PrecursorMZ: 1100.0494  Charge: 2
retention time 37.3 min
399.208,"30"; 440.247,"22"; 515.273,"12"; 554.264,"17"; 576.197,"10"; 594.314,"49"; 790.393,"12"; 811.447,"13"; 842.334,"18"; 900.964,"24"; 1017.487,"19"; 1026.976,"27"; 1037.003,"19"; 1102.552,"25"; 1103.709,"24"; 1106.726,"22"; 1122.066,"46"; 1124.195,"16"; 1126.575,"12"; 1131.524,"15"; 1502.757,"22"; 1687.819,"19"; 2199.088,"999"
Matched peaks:
b4: 515.273
b5-H2O: 594.314
b17^2+: 900.964
b19^2+: 1026.976
b11: 1126.575
b16: 1687.819
precursor: 2199.088
Match: MNLRPVGSEAAFDLADLHDK
Assignment confidence: strong, 90%
Elemental formula: C95H151N27O31S | Monoisotopic mass: 2198.0790 Da | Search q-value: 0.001 | Stretches of unproven order: M1-R4, P5-A11, F12-D16, H18-D19

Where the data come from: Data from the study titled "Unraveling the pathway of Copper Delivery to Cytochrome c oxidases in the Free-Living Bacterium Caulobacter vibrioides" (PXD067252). Source species: Caulobacter vibrioides NA1000. The sample: strain: NA1000; material: whole cells. For digestion, trypsin was used. Instrument used: timsTOF Pro.